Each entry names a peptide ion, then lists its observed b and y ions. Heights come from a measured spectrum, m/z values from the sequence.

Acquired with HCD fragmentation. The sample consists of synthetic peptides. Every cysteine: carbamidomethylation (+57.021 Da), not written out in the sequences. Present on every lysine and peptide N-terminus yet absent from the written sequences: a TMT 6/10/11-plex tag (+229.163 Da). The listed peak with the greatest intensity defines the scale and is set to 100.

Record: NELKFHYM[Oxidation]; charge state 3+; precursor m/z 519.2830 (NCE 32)
166.053|9 y1
329.117|17 y2
344.213|1 b1
466.175|4 y3
472.302|39 b4 2+
473.256|5 b2
542.297|1 y6 2+
545.837|100 b5 2+
586.340|2 b3
613.244|1 y4
614.366|77 b6 2+
695.898|4 b7 2+

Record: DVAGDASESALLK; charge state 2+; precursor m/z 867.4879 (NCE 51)
345.197|100 b1
376.276|14 y1
444.266|22 b2
489.360|5 y2
515.303|13 b3
572.324|6 b4
602.444|1 y3
687.351|35 b5
758.388|6 b6
845.420|4 b7
974.463|3 b8
1061.495|1 b9

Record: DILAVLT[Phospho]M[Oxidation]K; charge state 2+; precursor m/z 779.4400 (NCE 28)
345.197|58 b1
376.276|67 y1
458.281|68 b2
523.311|100 y2
571.365|64 b3
607.345|8 y8 2+
642.402|72 b4
704.325|10 y3
741.471|84 b5
817.409|16 y4
854.555|36 b6
916.478|11 y5
987.515|19 y6
1100.599|10 y7
1213.683|11 y8

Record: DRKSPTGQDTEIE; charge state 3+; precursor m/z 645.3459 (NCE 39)
148.060|55 y1
261.145|30 y2
345.197|12 b1
429.782|3 b3 2+
473.298|6 b4 2+
572.348|5 b6 2+
600.859|8 b7 2+
664.888|11 b8 2+
722.401|100 b9 2+
772.925|23 b10 2+
837.447|61 b11 2+

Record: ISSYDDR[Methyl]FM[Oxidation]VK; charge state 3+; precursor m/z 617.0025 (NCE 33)
311.693|2 y3 2+
343.254|15 b1
376.276|15 y1
385.228|1 y4 2+
430.286|4 b2
470.286|22 y5 2+
475.344|13 y2
517.318|5 b3
527.799|100 y6 2+
540.780|9 b7 2+
585.313|5 y7 2+
614.314|2 b8 2+
622.380|7 y3
680.382|5 b4
687.832|2 b9 2+
710.361|2 y9 2+
753.877|14 y10 2+
769.448|4 y4
795.409|77 b5
910.436|14 b6

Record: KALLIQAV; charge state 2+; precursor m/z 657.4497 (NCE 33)
118.086|4 y1
189.123|3 y2
317.182|4 y3
442.820|49 b4 2+
499.362|50 b5 2+
563.392|100 b6 2+
587.428|3 b1
598.910|43 b7 2+
658.465|4 b2
771.549|5 b3
884.633|10 b4
997.717|8 b5
1125.776|2 b6